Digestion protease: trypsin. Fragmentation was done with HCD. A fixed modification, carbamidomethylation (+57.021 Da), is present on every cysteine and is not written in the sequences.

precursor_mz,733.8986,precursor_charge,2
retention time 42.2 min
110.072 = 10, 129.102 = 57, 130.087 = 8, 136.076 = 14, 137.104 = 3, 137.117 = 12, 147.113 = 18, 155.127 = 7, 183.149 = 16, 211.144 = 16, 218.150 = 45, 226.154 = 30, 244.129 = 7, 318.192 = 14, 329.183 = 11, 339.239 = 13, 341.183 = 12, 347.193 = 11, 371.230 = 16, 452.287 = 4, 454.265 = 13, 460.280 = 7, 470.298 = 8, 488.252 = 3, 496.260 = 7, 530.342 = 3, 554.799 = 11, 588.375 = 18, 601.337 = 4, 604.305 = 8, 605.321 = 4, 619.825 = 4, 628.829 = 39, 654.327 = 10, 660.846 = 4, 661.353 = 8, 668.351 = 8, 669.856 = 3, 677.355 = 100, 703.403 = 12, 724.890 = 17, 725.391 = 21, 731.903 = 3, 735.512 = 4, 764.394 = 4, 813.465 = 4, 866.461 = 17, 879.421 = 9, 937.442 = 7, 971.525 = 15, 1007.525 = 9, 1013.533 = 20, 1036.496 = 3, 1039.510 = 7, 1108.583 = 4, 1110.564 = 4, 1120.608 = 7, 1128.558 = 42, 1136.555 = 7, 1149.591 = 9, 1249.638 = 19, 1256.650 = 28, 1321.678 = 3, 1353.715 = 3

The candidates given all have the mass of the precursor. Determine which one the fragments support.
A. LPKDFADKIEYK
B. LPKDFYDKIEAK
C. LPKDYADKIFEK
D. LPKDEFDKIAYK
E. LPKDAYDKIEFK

It's B: LPKDFYDKIEAK.

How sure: very high
Explained peaks:
- y1-H2O, 129.102
- y1-NH3, 130.087
- imm Y, 136.076
- y1, 147.113
- a2, 183.149
- b2, 211.144
- y2, 218.150
- PK internal, 226.154
- KD internal, 244.129
- y3-H2O, 329.183
- b3, 339.239
- PKD internal, 341.183
- y3, 347.193
- KIE internal, 371.230
- b4, 454.265
- y4, 460.280
- PKDF internal, 488.252
- y5, 588.375
- b5, 601.337
- y10-H2O²⁺, 619.825
- y10²⁺, 628.829
- b11²⁺, 660.846
- y11-H2O²⁺, 668.351
- y11²⁺, 677.355
- y6, 703.403
- p-H2O²⁺, 724.890
- p-NH3²⁺, 725.391
- b6, 764.394
- y7, 866.461
- b7, 879.421
- b8, 1007.525
- y8, 1013.533
- y9-H2O, 1110.564
- b9, 1120.608
- y9, 1128.558
- b10, 1249.638
- y10, 1256.650
- y11, 1353.715